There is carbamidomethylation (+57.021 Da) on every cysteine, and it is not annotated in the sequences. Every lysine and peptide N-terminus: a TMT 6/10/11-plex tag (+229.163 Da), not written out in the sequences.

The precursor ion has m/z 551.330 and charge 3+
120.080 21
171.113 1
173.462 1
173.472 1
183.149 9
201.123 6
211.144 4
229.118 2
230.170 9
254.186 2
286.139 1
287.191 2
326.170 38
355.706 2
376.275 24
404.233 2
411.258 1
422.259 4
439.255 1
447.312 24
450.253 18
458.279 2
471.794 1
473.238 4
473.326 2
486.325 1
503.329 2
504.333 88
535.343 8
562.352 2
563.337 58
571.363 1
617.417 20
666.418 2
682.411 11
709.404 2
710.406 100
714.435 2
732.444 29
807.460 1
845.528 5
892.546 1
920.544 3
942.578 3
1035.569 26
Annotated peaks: 376.275 y1 +K, 447.312 y2 +A, 504.333 y3 +G, 617.417 y4 +L, 732.444 y5 +D, 845.528 y6 +L, 942.578 y7 +P, 471.794 y7^2, 287.191 b1 +G, 450.253 b2 +Y, 563.337 b3 +I, 710.406 b4 +F, 807.460 b5 +P, 920.544 b6 +L, 1035.569 b7 +D, 486.325 y3-H2O, 714.435 y5-H2O, 422.259 a2, 535.343 a3, 682.411 a4, 892.546 a6, 171.113 internal LG, 183.149 internal PL-CO, 201.123 internal LD-CO, 211.144 internal PL, 229.118 internal LD, 286.139 internal DLG, 326.170 internal PLD, 439.255 internal PLDL, 473.238 internal FPLD, 120.080 imm. F, 230.170 cleaved tag
Rank 1: GYIFPLDLGAK
Confidence: 0.99
Lower-ranked matches: none
Elemental formula: C74[13C]8H128N14[15N]2O19
Bonds covered: 10 of 10
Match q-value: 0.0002
Taxon: Chaetomium thermophilum
Residues whose order the peaks leave open: none

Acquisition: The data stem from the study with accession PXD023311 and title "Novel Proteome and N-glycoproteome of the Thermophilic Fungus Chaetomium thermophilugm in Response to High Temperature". Material from Thermochaetoides thermophila was analysed. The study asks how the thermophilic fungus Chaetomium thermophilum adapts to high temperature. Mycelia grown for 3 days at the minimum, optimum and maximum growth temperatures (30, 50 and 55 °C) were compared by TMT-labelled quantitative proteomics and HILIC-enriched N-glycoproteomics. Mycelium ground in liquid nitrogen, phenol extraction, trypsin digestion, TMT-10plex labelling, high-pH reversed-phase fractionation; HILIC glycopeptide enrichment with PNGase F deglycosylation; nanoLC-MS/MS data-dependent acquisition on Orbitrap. For digestion, trypsin was used. The fragmentation method was HCD, and the measurements were made on Q Exactive Plus.